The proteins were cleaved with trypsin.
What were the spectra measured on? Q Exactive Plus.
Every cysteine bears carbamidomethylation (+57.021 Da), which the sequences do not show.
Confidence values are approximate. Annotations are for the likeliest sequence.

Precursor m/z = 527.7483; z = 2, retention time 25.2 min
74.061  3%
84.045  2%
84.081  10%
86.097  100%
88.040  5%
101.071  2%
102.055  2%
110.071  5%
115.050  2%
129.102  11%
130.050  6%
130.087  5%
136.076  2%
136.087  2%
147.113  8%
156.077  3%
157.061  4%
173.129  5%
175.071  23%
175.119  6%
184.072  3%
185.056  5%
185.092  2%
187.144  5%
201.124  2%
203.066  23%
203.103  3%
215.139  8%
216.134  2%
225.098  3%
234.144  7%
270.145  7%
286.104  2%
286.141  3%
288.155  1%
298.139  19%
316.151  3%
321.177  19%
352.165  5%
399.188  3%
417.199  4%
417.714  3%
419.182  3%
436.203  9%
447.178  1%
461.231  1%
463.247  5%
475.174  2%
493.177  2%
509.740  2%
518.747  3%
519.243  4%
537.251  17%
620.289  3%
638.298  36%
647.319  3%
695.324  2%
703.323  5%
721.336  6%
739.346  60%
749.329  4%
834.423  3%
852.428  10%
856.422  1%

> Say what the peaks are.
y1 +K (147.113) | y2 +S (234.144) | y3 +S (321.177) | y4 +D (436.203) | y5 +T (537.251) | y6 +T (638.298) | y7 +T (739.346) | y8 +L (852.428) | b2 +DS (203.066) | b3 +L (316.151) | b4 +T (417.199) | y1-H2O (129.102) | y1-NH3 (130.087) | y2-H2O (216.134) | y6-H2O (620.289) | y7-H2O (721.336) | y8-H2O (834.423) | y8-H2O++ (417.714) | y9-H2O++ (461.231) | b2-H2O (185.056) | b3-H2O (298.139) | b4-H2O (399.188) | a1 (88.040) | a2 (175.071) | a3 (288.155) | prec-H2O++ (518.747) | internal-SL-CO (173.129) | internal-TT-H2O (185.092) | internal-LT-CO (187.144) | internal-SL (201.124) | internal-TT (203.103) | internal-LT (215.139) | immonium T (74.061) | immonium K-NH3 (84.081) | immonium L/I (86.097)

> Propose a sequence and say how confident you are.
DSLTTTDSSK
Chance of being right: 0.99

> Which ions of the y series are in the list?
y1, y2, y3, y4, y5, y6, y7 and y8.

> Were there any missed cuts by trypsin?
None.